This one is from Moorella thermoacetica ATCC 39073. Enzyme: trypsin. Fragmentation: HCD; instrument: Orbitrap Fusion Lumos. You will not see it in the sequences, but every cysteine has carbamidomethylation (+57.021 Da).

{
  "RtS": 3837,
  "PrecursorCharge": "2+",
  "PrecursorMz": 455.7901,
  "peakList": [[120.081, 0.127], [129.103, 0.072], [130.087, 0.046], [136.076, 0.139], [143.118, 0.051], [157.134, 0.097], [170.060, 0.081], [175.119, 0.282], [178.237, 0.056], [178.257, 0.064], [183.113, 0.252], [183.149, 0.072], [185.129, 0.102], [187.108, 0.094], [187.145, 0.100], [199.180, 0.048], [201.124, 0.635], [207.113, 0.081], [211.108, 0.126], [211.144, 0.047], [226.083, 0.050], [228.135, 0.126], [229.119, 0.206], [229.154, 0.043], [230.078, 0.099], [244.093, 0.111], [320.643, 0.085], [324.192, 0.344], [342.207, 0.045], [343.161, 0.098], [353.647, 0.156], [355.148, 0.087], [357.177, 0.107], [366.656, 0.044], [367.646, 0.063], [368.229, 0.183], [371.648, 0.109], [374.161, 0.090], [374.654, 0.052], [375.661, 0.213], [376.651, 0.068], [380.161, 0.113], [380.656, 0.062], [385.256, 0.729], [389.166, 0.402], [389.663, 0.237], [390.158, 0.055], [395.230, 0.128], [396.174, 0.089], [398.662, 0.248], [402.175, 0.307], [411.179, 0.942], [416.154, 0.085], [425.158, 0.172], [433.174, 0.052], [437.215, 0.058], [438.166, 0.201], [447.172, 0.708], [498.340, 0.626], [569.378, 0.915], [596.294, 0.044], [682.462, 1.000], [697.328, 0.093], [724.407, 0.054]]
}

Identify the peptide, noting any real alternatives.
{"EVLALPLR": "very strong, 99%"}

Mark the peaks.
- y6+, 682.462
- y5+, 569.378
- y3+, 385.256
- a2+, 201.124
- y4+, 498.340
- b3-H2O+, 324.192
- y1+, 175.119
- b2+, 229.119
- y3-NH3+, 368.229
- b4-H2O+, 395.230
- b2-H2O+, 211.108
- int(LA), 185.129
- int(LA-CO), 157.134
- int(LP-CO), 183.149
- int(LP), 211.144

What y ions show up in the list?
y1, y3, y4, y5 and y6.

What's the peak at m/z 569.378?
mz=569.378; ion=y5+; description=the last 5 residues (ALPLR), charge 1+